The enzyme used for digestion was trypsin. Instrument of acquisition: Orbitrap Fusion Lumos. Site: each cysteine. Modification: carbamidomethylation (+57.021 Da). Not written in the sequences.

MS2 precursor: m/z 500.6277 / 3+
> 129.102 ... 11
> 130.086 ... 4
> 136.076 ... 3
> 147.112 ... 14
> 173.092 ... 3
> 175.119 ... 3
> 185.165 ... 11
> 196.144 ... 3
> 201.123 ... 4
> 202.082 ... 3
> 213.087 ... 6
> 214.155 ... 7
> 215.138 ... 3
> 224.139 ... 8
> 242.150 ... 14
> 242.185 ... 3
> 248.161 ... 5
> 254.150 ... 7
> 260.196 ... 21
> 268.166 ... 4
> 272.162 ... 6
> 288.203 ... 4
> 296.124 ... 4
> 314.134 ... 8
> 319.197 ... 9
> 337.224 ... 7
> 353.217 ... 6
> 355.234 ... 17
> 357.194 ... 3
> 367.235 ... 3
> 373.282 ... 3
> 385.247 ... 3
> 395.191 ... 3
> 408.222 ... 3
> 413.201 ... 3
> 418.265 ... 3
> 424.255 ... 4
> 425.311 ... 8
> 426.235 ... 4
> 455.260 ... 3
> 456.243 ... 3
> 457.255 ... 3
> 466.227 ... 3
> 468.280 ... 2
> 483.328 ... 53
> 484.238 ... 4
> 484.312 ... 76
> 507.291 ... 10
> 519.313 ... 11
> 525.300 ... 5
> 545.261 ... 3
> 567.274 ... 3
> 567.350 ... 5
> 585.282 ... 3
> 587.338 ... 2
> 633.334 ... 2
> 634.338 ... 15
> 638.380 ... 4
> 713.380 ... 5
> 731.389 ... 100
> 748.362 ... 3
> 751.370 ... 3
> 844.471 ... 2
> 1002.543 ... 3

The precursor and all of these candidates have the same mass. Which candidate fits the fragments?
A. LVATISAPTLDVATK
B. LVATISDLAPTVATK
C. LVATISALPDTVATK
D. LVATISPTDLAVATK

Answer: C (LVATISALPDTVATK). Count of matched b and y ions: 7 for A, 7 for B, 10 for C and 6 for D.

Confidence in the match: 99%
Peak identities: 147.112 y1; 248.161 y2; 319.197 y3; 418.265 y4; 519.313 y5; 634.338 y6; 731.389 y7; 844.471 y8; 1002.543 y10; 385.247 b4; 129.102 y1-H2O; 130.086 y1-NH3; 201.123 y4-NH3²⁺; 713.380 y7-H2O; 357.194 y7-H2O²⁺; 367.235 b4-H2O; 567.350 b6-H2O; 638.380 b7-H2O; 185.165 a2; 254.150 VAT-H2O internal; 272.162 VAT internal; 296.124 PDT-H2O internal; 314.134 PDT internal; 413.201 PDTV internal; 484.238 PDTVA internal; 585.282 PDTVAT internal